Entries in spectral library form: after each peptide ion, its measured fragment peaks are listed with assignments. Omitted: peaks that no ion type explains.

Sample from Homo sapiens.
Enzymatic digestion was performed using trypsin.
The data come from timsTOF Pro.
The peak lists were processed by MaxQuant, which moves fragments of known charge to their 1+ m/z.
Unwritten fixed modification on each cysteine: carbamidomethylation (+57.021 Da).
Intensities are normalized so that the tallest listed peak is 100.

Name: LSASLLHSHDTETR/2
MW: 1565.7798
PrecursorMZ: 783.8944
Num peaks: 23
276.164 2 y2
340.125 2 internal SHD
341.180 3 b4-18
359.190 2 b4
454.267 4 b5-18
472.281 3 b5
482.717 11 y8-18(2+)
506.254 6 y4
548.261 3 y9(2+)
572.789 3 b11-18(2+)
585.369 3 b6
604.807 6 y10(2+)
621.281 10 y5
648.318 9 y11(2+)
722.417 5 b7
758.344 11 y6
809.462 5 b8
845.375 39 y7
982.433 34 y8
1095.525 10 y9
1208.612 2 y10
1453.696 10 y13
1566.792 100 prec
Chance of being right: 0.99

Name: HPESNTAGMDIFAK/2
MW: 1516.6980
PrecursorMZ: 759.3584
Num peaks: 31
218.150 1 y2
235.117 8 b2
346.148 3 b3-18
364.162 1 b3
365.216 6 y3
433.183 1 b4-18
478.301 7 y4
565.237 1 b5
568.742 1 b11-17(2+)
593.327 2 y5
648.274 1 b6-18
666.275 2 b6
724.373 2 y6
737.322 6 b7
777.320 1 b8-17
781.391 3 y7
794.342 8 b8
852.427 4 y8
925.392 2 b9
953.486 2 y9
1022.400 9 b10-18
1040.412 21 b10
1135.491 3 b11-18
1153.495 7 b11
1154.543 10 y11
1282.553 2 b12-18
1283.590 6 y12
1300.561 1 b12
1362.636 6 y13-18
1380.647 40 y13
1517.709 100 prec
Chance of being right: 0.99